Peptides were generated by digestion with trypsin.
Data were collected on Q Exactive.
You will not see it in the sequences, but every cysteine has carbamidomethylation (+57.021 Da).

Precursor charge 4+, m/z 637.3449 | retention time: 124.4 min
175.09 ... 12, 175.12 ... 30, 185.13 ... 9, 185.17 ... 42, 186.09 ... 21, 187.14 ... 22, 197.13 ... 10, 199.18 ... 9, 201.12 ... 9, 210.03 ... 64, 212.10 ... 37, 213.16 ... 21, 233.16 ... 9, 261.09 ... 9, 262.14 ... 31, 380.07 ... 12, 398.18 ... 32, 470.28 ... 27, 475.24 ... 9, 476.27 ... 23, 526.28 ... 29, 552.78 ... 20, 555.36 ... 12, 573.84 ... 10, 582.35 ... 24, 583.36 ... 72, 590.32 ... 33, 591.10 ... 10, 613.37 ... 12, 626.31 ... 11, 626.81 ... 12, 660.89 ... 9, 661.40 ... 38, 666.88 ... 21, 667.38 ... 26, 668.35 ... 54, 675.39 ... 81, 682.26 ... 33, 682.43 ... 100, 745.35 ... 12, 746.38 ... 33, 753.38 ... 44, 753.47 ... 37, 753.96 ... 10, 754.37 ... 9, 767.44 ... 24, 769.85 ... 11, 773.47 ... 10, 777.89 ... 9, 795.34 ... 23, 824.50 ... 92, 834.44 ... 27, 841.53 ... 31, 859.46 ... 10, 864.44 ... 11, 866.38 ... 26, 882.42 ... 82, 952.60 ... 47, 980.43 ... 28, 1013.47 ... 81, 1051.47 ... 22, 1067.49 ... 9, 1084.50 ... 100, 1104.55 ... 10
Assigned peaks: [(262.14, "y2 +DK"), (476.27, "y4 +TI"), (590.32, "y5 +N"), (753.38, "y6 +Y"), (882.42, "y7 +E"), (1013.47, "y8 +M"), (1084.50, "y9 +A"), (470.28, "b4"), (583.36, "b5 +L"), (682.43, "b6 +V"), (753.47, "b7 +A"), (824.50, "b8 +A"), (952.60, "b9 +K"), (582.35, "b11++ +PN"), (675.39, "b12++ +W"), (1067.49, "y9-NH3"), (573.84, "b11-NH3++"), (666.88, "b12-NH3++"), (555.36, "a5"), (185.13, "int(IA)"), (212.10, "int(PN)"), (261.09, "int(ME)"), (398.18, "int(PNW)"), (526.28, "int(KPNW)"), (667.38, "b12-NH3++ isotope")]
Putative IDs:
1) VRDVLVAAKPNWIAMEYNTIDK, probability 90%
Chemical formula: C115H184N30O33S
Calculated mass: 2545.3363 Da
Precursor mass error: +5.6 ppm
Matched intensity: 58%
Probably mixed in: LVGFDVDIANALCDEMK [z=3] - b2 213.16, y5 682.26, b7 746.38, y6 795.34, b8 859.46, y7 866.38, y8 980.43